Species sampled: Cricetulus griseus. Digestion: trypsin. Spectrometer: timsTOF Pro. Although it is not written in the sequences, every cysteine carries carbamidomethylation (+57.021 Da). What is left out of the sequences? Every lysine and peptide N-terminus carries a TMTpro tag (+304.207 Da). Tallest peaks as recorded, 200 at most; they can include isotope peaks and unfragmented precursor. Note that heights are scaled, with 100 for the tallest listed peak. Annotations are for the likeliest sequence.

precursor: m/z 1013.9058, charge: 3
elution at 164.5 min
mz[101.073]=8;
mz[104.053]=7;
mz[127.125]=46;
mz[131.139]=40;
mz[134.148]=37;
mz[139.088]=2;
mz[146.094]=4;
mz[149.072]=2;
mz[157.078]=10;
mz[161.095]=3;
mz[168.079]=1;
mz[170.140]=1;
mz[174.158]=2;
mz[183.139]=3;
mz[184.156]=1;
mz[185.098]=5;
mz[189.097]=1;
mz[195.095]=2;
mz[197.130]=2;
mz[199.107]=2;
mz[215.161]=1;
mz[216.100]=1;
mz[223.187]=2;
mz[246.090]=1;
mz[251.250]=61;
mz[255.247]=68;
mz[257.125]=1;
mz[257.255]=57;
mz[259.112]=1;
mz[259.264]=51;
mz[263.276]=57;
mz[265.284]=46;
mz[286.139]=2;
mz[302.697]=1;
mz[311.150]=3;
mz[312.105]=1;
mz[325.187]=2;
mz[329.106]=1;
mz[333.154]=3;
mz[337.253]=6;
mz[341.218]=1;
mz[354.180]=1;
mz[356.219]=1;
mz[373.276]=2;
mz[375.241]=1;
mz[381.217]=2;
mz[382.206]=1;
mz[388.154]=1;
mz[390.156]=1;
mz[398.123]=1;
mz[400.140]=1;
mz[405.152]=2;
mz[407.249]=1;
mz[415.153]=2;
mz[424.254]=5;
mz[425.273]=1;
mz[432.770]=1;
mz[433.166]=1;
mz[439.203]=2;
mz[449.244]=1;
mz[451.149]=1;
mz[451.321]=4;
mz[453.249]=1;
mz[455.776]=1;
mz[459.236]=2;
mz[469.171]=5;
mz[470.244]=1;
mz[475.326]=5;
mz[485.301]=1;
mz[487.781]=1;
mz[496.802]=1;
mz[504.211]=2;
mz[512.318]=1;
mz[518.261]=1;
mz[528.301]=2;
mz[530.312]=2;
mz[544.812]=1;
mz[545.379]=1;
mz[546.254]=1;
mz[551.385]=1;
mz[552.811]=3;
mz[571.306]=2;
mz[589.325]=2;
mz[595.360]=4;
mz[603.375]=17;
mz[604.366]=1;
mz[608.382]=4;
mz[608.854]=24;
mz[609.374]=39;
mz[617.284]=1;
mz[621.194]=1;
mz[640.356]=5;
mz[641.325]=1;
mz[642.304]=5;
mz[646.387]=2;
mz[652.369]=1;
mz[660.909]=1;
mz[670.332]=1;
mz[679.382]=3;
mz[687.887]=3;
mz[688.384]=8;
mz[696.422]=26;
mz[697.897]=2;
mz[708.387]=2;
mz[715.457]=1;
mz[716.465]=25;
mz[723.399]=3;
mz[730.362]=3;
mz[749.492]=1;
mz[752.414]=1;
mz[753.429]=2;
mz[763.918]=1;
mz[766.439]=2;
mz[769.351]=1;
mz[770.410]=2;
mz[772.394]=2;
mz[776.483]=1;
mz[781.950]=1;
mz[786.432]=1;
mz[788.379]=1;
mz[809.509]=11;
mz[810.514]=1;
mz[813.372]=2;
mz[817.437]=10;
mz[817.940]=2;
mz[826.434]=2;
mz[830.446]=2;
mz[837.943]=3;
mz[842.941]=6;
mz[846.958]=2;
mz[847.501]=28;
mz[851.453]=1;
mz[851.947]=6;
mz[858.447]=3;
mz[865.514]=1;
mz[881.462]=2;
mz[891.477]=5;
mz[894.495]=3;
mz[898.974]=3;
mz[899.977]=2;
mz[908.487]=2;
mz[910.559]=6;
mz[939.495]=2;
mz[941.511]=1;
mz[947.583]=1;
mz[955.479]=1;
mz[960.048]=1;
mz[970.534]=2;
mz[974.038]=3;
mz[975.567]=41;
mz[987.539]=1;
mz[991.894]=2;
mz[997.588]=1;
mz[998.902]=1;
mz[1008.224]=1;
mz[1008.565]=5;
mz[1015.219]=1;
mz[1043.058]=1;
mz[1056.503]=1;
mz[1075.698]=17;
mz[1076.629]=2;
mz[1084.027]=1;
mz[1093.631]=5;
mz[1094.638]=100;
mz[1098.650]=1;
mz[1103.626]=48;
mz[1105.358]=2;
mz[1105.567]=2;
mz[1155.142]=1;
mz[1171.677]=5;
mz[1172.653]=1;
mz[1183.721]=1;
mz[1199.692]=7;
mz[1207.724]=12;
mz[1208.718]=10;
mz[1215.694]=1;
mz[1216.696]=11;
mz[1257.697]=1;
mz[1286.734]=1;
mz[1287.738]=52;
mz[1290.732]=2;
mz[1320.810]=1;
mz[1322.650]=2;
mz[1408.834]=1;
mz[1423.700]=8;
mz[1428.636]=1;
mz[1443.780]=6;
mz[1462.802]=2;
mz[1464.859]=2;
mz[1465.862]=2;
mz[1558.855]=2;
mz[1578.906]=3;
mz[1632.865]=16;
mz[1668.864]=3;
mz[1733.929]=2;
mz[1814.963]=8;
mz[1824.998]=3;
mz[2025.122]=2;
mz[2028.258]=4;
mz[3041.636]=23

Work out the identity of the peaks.
451.321 is y1, 696.422 is y4, 809.509 is y5, 910.559 is y6, 455.776 is y6²⁺, 997.588 is y7, 1094.638 is y8, 1207.724 is y9, 604.366 is y9²⁺, 1320.810 is y10, 660.909 is y10²⁺, 1464.859 is y12, 1578.906 is y13, 475.326 is b2, 603.375 is b3, 716.465 is b4, 847.501 is b5, 975.567 is b6, 1103.626 is b7, 1216.696 is b8, 1287.738 is b9, 1632.865 is b13, 679.382 is y4-NH3, 1076.629 is y8-H2O, 595.360 is y9-H2O²⁺, 960.048 is y17-H2O²⁺, 1199.692 is b8-NH3, 1443.780 is b11-H2O, 1558.855 is b12-NH3, 1814.963 is b15-H2O, 2025.122 is b17-H2O, 1008.224 is precursor-NH3³⁺, 286.139 is int PST, 341.218 is int VQL, 104.053 is immonium M, 127.125 is reporter, 131.139 is reporter, 134.148 is reporter, 810.514 is y5 M+1, 1008.565 is precursor-NH3³⁺ M+1, 1208.718 is y9 M+1, 1465.862 is y12 M+1

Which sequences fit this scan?
AVQLMQQIASSNGSILPSTLSASK, 99%